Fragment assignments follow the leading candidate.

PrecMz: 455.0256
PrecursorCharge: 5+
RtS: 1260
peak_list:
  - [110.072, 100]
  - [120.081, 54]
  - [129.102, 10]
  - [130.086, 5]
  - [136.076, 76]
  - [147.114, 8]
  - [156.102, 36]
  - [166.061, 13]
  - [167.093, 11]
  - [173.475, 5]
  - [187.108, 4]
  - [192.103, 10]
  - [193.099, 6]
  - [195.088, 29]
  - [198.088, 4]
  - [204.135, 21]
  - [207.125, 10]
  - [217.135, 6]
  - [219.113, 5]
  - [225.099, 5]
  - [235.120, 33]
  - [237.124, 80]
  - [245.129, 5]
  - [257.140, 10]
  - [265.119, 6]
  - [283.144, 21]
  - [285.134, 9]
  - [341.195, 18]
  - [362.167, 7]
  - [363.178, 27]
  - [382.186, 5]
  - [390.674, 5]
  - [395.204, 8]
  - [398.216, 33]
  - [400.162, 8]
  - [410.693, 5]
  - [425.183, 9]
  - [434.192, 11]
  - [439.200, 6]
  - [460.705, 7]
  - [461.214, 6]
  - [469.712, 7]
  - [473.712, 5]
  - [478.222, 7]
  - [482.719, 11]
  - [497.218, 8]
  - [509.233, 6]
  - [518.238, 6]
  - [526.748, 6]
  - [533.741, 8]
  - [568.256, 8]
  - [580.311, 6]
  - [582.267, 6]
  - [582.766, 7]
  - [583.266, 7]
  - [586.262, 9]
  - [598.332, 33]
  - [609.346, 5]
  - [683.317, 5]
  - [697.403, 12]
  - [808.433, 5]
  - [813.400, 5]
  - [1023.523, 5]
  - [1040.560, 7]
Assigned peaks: 147.11 (y1); 204.14 (y2); 341.20 (y3); 398.22 (y4); 598.33 (y5); 697.40 (y6); 1040.56 (y10); 813.40 (y15²⁺); 265.12 (b2); 129.10 (y1-H2O); 130.09 (y1-NH3); 187.11 (y2-NH3); 808.43 (y7-NH3); 1023.52 (y10-NH3); 580.31 (y11-H2O²⁺); 237.12 (a2); 167.09 (internal HG-CO); 195.09 (internal HG); 207.13 (internal PH-CO); 217.14 (internal FP-CO); 225.10 (internal SH); 235.12 (internal PH); 245.13 (internal FP); 257.14 (internal HF-CO); 285.13 (internal HF); 382.19 (internal FPH); 395.20 (internal K[Lactyl]GH); 400.16 (internal HFD); 497.22 (internal PHFD); 683.32 (internal PHFDVS); 110.07 (imm. H); 120.08 (imm. F); 136.08 (imm. Y)
Plausible peptides:
1. TYFPHFDVSHGSAQVK[Lactyl]GHGK, probability 90%
Modified residues: lactylation on K16
Chemical formula: C103H147N29O30
Calculated monoisotopic mass: 2270.0869 Da
Error: +2.1 ppm
Explained intensity: 70%
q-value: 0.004
Neutral mass: 2270.092 Da
Residues the ladder does not order: T1-Y2, F3-H5, F6-H10, G11-Q14

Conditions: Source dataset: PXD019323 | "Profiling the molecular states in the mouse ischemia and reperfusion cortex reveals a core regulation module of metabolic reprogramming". The sample analysed here came from Mus musculus. The digesting enzyme was trypsin. Instrument: Q Exactive Plus (fragmentation by HCD).